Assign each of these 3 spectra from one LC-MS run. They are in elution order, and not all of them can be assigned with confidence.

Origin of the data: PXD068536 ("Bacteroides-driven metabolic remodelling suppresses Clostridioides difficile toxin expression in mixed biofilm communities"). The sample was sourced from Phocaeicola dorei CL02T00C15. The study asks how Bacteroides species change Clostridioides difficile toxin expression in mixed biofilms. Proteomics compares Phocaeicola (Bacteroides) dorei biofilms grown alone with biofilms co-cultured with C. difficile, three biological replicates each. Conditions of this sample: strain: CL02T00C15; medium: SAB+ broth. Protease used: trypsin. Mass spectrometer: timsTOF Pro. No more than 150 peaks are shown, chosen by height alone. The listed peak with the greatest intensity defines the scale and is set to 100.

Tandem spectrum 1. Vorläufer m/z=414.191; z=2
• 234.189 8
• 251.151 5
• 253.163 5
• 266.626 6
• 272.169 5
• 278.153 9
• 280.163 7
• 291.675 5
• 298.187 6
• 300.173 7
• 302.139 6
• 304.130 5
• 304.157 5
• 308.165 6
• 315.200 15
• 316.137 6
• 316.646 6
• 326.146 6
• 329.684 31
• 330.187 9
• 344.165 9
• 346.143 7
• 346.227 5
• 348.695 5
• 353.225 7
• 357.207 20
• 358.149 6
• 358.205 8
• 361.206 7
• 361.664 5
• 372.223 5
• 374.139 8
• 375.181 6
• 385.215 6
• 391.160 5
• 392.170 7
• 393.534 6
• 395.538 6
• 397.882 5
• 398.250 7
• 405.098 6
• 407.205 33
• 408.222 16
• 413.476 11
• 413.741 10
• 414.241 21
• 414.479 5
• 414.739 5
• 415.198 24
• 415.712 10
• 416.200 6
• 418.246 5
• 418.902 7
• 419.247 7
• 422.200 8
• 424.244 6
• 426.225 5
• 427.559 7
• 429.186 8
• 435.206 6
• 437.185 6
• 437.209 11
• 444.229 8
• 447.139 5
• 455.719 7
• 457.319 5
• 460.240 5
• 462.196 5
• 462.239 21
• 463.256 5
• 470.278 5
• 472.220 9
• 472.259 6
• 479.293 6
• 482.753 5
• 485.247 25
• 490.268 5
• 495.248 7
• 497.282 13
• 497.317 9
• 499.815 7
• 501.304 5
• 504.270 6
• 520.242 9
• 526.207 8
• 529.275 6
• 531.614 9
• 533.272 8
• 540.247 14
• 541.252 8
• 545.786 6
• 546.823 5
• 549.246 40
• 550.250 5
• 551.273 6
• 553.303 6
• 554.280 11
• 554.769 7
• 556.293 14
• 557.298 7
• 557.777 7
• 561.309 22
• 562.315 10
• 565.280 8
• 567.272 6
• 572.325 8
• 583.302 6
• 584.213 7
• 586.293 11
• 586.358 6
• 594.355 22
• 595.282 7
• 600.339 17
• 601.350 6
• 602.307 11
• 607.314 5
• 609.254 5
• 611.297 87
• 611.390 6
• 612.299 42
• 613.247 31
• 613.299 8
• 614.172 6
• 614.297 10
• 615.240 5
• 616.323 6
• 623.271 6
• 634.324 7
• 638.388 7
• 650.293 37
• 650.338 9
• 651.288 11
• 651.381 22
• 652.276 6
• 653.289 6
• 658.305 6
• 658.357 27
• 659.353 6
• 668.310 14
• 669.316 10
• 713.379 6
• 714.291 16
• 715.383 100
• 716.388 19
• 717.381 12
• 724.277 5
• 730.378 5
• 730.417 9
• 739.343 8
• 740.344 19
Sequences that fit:
* SEGFMTR (medium)
Identified fragments: y6-H2O++ at 361.66, y3 at 407.21, y4 at 554.28, y5 at 611.30, y5 M+1 at 612.30, y5 M+2 at 613.30, y6 at 740.34

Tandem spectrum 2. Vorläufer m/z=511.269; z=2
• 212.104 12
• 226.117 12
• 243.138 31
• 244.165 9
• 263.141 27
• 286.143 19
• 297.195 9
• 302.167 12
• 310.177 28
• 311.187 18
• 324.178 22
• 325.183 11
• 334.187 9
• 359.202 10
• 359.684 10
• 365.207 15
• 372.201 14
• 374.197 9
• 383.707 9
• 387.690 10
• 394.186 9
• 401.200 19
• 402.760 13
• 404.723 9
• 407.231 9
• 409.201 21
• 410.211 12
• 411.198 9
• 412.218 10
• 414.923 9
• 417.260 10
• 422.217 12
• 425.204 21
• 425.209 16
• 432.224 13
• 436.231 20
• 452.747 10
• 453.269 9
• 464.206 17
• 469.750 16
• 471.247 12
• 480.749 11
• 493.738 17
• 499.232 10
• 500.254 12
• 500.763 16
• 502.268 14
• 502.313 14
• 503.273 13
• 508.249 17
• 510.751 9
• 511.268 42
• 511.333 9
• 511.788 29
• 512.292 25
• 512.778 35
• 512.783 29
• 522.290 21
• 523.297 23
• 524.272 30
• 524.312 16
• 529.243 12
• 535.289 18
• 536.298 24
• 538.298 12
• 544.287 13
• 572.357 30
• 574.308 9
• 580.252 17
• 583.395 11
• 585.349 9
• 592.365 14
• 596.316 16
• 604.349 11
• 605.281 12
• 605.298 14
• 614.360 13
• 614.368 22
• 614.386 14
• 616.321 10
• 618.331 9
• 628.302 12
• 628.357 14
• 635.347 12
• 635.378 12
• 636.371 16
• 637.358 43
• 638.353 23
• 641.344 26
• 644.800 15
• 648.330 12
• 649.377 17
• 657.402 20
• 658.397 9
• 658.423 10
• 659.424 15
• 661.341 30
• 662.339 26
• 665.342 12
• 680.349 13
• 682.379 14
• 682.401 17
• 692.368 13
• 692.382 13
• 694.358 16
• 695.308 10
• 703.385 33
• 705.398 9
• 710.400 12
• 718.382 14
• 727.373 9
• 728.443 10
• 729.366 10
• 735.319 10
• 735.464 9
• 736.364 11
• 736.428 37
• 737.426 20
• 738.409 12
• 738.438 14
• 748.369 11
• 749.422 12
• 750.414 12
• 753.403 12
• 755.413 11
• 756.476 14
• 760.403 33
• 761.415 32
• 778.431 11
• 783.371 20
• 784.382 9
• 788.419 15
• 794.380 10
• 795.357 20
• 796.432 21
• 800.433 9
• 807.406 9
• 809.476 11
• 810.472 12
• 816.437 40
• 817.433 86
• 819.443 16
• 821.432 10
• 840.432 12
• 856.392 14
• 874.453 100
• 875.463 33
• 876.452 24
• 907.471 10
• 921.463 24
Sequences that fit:
* FGGGMGNILR (medium)
Identified fragments: y7-NH3++ at 372.20, precursor-H2O++ at 502.27, precursor++ at 511.27, y5 at 572.36, y6 at 703.39, y7 at 760.40, y8 at 817.43, y9 at 874.45, y9 M+1 at 875.46

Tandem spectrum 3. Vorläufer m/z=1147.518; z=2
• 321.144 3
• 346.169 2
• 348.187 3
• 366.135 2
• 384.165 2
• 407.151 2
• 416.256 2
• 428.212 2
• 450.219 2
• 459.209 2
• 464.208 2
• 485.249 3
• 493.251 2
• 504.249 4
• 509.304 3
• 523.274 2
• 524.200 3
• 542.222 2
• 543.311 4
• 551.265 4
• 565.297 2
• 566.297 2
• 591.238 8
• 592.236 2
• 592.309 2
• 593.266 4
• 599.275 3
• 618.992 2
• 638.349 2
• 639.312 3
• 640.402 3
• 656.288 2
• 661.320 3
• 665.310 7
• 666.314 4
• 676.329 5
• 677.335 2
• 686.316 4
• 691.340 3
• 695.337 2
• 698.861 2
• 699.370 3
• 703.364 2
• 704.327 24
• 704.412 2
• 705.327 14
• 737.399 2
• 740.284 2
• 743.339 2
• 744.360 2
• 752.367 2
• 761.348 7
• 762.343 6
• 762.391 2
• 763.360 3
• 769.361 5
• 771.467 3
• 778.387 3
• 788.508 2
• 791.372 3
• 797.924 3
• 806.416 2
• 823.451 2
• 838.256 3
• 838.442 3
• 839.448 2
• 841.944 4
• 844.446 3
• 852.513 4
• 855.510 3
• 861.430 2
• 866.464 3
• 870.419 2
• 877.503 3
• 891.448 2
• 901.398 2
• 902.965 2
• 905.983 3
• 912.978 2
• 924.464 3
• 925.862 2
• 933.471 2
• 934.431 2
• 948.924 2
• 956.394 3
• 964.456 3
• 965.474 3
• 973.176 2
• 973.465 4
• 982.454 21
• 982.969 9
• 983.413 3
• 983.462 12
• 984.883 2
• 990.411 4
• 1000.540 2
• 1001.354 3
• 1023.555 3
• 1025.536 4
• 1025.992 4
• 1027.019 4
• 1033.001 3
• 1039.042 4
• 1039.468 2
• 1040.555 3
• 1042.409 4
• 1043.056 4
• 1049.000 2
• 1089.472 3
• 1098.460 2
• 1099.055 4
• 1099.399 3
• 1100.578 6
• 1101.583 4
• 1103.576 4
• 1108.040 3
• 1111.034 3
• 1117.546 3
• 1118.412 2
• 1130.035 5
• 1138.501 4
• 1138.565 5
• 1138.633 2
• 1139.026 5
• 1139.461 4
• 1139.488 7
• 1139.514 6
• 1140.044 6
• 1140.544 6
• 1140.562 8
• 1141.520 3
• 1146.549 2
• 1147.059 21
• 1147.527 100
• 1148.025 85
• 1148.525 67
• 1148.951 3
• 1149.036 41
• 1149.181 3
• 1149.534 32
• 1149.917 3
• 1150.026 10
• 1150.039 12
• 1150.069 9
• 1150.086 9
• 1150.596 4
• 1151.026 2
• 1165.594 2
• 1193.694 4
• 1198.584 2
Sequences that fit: unidentified